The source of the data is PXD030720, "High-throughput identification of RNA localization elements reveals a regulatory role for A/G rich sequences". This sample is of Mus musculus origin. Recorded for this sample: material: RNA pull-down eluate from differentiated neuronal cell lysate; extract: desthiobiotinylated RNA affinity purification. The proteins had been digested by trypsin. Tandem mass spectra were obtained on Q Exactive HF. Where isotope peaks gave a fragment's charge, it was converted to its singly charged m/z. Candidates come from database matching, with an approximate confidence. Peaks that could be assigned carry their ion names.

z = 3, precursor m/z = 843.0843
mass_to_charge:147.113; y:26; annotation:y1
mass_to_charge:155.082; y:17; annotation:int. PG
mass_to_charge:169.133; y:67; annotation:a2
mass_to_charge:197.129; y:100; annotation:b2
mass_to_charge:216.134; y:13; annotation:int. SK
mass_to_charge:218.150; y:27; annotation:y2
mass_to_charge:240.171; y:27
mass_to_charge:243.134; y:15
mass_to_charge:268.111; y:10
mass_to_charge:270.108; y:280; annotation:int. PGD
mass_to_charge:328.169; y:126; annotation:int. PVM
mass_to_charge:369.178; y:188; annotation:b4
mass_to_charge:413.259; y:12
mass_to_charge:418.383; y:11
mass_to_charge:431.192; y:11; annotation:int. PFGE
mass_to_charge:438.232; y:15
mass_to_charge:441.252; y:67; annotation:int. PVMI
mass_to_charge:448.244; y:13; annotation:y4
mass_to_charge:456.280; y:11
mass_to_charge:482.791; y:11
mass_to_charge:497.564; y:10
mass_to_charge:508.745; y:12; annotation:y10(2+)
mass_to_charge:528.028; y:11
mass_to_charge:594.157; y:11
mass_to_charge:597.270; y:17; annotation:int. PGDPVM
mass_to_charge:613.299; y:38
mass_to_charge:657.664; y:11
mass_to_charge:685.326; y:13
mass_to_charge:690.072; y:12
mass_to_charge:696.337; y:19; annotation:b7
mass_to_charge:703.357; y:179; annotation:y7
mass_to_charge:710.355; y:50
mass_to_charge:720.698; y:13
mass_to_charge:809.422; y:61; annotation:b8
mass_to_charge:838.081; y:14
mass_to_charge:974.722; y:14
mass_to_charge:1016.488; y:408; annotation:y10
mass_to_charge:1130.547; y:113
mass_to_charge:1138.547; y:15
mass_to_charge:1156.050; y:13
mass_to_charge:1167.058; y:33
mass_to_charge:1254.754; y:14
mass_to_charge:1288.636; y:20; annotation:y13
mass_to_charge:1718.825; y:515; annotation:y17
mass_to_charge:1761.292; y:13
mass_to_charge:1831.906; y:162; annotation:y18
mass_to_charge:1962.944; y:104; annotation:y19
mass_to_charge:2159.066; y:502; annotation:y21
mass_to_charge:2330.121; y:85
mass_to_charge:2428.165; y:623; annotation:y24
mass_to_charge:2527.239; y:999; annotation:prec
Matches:
#1 VPGDPVMIPFGEGSKPSEPSATEAK: 99%
PTMs: none | Chemical formula: C111H175N27O38S | Theoretical neutral mass: 2526.2312 Da | Explained intensity: 88% | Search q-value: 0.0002 | Species: Mus musculus